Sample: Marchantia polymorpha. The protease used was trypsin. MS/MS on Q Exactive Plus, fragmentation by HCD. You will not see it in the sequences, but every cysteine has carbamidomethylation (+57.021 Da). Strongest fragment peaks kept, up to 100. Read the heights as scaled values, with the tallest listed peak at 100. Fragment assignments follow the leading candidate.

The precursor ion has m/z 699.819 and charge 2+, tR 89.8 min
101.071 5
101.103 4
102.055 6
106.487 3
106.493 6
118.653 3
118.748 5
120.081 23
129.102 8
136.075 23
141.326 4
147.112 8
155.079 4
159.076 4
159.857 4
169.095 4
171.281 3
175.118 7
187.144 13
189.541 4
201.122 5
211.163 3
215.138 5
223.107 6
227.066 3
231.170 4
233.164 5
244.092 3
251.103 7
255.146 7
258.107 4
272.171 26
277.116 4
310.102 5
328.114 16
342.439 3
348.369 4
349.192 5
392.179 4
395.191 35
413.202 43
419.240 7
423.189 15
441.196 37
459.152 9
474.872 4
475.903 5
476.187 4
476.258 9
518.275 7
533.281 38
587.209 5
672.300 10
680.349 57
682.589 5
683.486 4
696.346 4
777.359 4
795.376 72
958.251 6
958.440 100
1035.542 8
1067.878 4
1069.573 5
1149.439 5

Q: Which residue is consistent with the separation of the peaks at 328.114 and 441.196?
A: Difference 113.082, in line with leucine or isoleucine (L/I) (residue mass 113.084).

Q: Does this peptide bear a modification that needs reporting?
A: Yes, this peptide has cyclisation to pyroglutamate on the N-terminus.

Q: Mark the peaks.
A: 175.118 -> y1 +R; 272.171 -> y2 +P; 419.240 -> y3 +F; 476.258 -> y4 +G; 533.281 -> y5 +G; 680.349 -> y6 +F; 795.376 -> y7 +D; 958.440 -> y8 +Y; 227.066 -> b2 +[Gln->pyro-Glu]-QD; 328.114 -> b3 +T; 441.196 -> b4 +I; 255.146 -> y2-NH3; 777.359 -> y7-H2O; 310.102 -> b3-H2O; 423.189 -> b4-H2O; 413.202 -> a4; 187.144 -> internal-TI-CO; 215.138 -> internal-TI; 392.179 -> internal-IYD; 101.071 -> immonium Q; 120.081 -> immonium F; 136.075 -> immonium Y

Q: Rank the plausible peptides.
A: [Gln->pyro-Glu]-QDTIYDFGGFPR, very strong, 99%

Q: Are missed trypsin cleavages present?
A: No missed sites.

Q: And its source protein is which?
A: Extradiol ring-cleavage dioxygenase class III enzyme subunit B domain-containing protein (AXG93_4273s1240, A0A176VEQ1), residues 65 to 76.